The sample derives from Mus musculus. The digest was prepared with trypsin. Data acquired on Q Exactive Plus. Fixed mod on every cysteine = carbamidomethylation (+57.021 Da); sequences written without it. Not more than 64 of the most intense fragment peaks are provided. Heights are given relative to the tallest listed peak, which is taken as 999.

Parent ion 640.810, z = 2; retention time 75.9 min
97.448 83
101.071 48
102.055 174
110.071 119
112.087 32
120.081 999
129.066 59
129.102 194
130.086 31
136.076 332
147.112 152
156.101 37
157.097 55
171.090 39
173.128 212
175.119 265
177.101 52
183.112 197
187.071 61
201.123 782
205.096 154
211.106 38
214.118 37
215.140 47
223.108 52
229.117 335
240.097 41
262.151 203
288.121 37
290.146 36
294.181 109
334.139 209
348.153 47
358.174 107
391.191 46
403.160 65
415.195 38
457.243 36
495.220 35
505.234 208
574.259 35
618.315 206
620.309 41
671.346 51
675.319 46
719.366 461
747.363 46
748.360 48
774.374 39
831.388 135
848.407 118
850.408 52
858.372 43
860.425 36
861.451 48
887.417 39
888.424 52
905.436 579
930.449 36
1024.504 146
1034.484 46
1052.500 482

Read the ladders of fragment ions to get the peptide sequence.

Taking the precursor at m/z 640.810 with its charge of 2+, we get a neutral mass of 1279.605 Da.

Reading from the C-terminal end, the y series starts at water plus a proton (19.018):
y1 175.119: +156.101 = R
y2 262.151: +87.032 = S
y3 391.191: +129.040 = E
y4 505.234: +114.043 = N
y5 618.315: +113.081 = L/I
y6 719.366: +101.051 = T
y7 848.407: +129.041 = E
y8 905.436: +57.029 = G
y9 1052.500: +147.064 = F
Beyond the last y ion, up to the whole peptide (MH+): 228.11 = tentatively D + L/I, or E + V, or M + P, order unknown

Result: [228.11]FGETLNESR, incomplete where a mass is shown. Any L could be I.

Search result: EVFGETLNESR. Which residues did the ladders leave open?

EV accounts for the 228.11 gap (calc. 228.111).
Calculated mass 1279.604 Da; observed 1279.605 Da.

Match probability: 0.99
Assignments:
102.055  a1
112.087  imm(R-NH3)
120.081  imm(F)
175.119  y1
177.101  internal FG-CO
187.071  internal GE
201.123  a2
205.096  internal FG
211.106  b2-H2O
215.140  internal TL
229.117  b2
262.151  y2
334.139  internal FGE
358.174  b3-H2O
391.191  y3
415.195  b4-H2O
505.234  y4
618.315  y5
719.366  y6
831.388  y7-NH3
848.407  y7
887.417  y8-H2O
905.436  y8
1034.484  y9-H2O
1052.500  y9